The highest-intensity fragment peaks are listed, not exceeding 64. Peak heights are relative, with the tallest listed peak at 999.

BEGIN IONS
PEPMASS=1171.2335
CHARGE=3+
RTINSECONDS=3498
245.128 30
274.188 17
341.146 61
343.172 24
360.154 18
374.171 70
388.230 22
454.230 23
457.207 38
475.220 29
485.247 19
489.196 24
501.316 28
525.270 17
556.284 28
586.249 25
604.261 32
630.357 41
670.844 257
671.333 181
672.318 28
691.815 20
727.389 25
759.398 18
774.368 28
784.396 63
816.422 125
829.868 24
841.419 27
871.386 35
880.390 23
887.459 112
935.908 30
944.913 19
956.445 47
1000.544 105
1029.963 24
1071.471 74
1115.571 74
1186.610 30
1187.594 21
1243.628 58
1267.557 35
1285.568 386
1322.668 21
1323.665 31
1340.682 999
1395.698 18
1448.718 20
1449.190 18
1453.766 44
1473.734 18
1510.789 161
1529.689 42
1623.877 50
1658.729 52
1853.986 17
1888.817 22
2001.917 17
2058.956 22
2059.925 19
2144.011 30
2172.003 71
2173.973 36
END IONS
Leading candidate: RADAAADLGDDVDPFETELGLPGADLAGEELNVR
Estimated probability: 0.99
Calculated monoisotopic mass: 3510.6751 Da | Mass error: +1.0 ppm | Cleavages seen: 27 of 33 | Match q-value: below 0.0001 | Protein: dUTPase (FRAAL2122, Q0RNW5) | Protein's organism: Frankia alni | Observed mass: 3510.679 Da | Order not shown by the fragments: R1-D3, D7-L8, V12-D13, V33-R34
Peaks accounted for: 245.128 [PF internal], 274.188 [y2], 341.146 [PGAD internal], 343.172 [b3], 360.154 [DPF internal], 374.171 [PFE internal], 388.230 [y3], 454.230 [PGADL internal], 475.220 [PFET internal], 485.247 [b5], 489.196 [DPFE internal], 501.316 [y4], 525.270 [PGADLA internal], 556.284 [b6], 604.261 [PFETE internal], 630.357 [y5], 670.844 [y13^2+], 691.815 [b14^2+], 727.389 [y14^2+], 759.398 [y6], 784.396 [b8], 816.422 [y7], 829.868 [b16^2+], 841.419 [b9], 871.386 [b17-18^2+], 880.390 [b17^2+], 887.459 [y8], 935.908 [b18-18^2+], 944.913 [b18^2+], 956.445 [b10], 1000.544 [y9], 1029.963 [b20^2+], 1071.471 [b11], 1115.571 [y10], 1186.610 [y11], 1243.628 [y12], 1267.557 [b13-18], 1285.568 [b13], 1322.668 [y13-18], 1323.665 [y13-17], 1340.682 [y13], 1453.766 [y14], 1510.789 [y15], 1529.689 [b15], 1623.877 [y16], 1658.729 [b16], 1888.817 [b18], 2001.917 [b19], 2144.011 [a21], 2172.003 [b21]

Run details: Sample organism: Frankia alni ACN14a. Digested with trypsin. The experiment used Q Exactive as its mass spectrometer.